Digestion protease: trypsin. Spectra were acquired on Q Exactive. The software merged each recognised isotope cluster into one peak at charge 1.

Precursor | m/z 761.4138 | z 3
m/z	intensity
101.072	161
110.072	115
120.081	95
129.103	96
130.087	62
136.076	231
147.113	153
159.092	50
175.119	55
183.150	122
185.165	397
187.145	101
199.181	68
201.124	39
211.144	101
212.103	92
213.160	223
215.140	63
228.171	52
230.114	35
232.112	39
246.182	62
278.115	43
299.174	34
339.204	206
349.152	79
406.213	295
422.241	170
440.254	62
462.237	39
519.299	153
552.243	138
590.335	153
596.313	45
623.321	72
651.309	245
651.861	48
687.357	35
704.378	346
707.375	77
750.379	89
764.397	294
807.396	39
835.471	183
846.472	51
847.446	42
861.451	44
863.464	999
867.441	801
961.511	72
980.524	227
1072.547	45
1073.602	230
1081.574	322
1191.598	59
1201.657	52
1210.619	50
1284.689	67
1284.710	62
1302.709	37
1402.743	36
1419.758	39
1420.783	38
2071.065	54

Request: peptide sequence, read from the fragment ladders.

A precursor at m/z 761.4138 with charge 3+ means a neutral mass of 2281.220 Da.

The y-ion series, read from the C-terminus, with a start of 19.018 (water plus a proton):
y1 147.113: +128.095 = K
y2 246.182: +99.069 = V
y3 406.213: +160.031 = C(+57.02)
y4 519.299: +113.086 = L/I
y5 590.335: +71.036 = A
y6 704.378: +114.043 = N
y7 867.441: +163.063 = Y
y8 980.524: +113.083 = L/I
y9 1081.574: +101.050 = T
y? 1419.758: +338.184 = residues left unassigned
From the last y ion up to MH+: 862.47 = residues left unassigned

b-ion ladder, read starting at the N-terminus, from a single proton (1.007):
b2 213.160: +212.153 = a gap (could be L/I + V, in either order)
b? 707.375: +494.215 = residues left unassigned
b? 764.397: +57.022 = G
b? 863.464: +99.067 = V
b? 1073.602: +210.138 = a gap (could be L/I + P, in either order)
b? 1201.657: +128.055 = Q
b? 1302.709: +101.052 = T

Partial sequence: <gap 212.153><gap 494.215>GV<gap 210.138>QTLYNALC(cam)VK. I and L are not distinguished.

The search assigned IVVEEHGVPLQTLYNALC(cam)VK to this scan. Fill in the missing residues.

Gap 212.153 -> IV (212.152)
Gap 494.215 -> VEEH (494.213)
Gap 210.138 -> PL (210.137)
Whole peptide: calculated 2281.214 Da, measured 2281.220.

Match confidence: 99%
Peak identities: 101.072 [imm Q], 110.072 [imm H], 129.103 [y1-H2O], 130.087 [y1-NH3], 136.076 [imm Y], 147.113 [y1], 183.150 [internal PL-CO], 185.165 [a2], 187.145 [internal TL-CO], 211.144 [internal PL], 212.103 [internal QT-H2O], 213.160 [b2], 215.140 [internal TL], 228.171 [y2-H2O], 230.114 [internal QT], 246.182 [y2], 278.115 [internal YN], 299.174 [internal NAL], 339.204 [internal PLQ], 349.152 [internal YNA], 406.213 [y3], 440.254 [internal PLQT], 462.237 [internal LYNA], 519.299 [y4], 590.335 [y5], 596.313 [y10-H2O^2], 651.861 [b12^2], 687.357 [y6-NH3], 704.378 [y6], 707.375 [b6], 764.397 [b7], 835.471 [a8], 863.464 [b8], 867.441 [y7], 980.524 [y8], 1073.602 [b10], 1081.574 [y9], 1201.657 [b11], 1284.689 [b12-H2O], 1302.709 [b12], 1402.743 [y12-NH3], 1419.758 [y12]